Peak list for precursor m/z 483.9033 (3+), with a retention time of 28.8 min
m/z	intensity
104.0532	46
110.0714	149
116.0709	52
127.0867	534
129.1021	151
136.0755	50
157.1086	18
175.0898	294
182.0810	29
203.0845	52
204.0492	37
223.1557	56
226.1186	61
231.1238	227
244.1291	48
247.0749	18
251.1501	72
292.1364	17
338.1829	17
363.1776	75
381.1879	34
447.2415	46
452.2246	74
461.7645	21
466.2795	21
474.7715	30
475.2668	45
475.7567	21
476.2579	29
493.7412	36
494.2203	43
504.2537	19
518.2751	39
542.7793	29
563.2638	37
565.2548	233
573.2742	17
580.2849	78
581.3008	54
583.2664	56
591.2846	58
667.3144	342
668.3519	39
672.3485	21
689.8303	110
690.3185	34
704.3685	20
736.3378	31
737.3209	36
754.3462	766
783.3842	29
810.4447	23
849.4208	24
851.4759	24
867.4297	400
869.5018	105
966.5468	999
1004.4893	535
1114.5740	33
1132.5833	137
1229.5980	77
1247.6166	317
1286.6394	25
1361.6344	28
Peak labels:
182.0810	y1
338.1829	y2
452.2246	y3
580.2849	y4
667.3144	y5
754.3462	y6
867.4297	y7
1004.4893	y8
1132.5833	y9
1247.6166	y10
689.8303	y11(2+)
203.0845	b2
583.2664	b5
292.1364	b5(2+)
783.3842	b7
736.3378	y6-H2O
737.3209	y6-NH3
849.4208	y7-H2O
493.7412	y8-H2O(2+)
1114.5740	y9-H2O
1229.5980	y10-H2O
1361.6344	y11-NH3
565.2548	b5-H2O
175.0898	a2
223.1557	int. HL-CO
244.1291	int. DK
247.0749	int. MD
251.1501	int. HL
381.1879	int. DKH
466.2795	int. KHLS
104.0532	Imm-M
110.0714	Imm-H
136.0755	Imm-Y
Potential peptides:
1) AMDKHLSSQNRY - firm
Elemental formula: C60H96N20O20S | Precursor error: +3.5 ppm | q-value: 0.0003 | Protein: Inosine-5'-monophosphate dehydrogenase 2 (IMPDH2, P12268) | Position in protein: 419-430 | Taxon: Homo sapiens

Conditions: Taxon: Homo sapiens. Sample details: extract: MHC class I immunoprecipitated peptides. The experiment did not involve protease digestion of the sample. Measurements were performed with orbitrap as the instrument.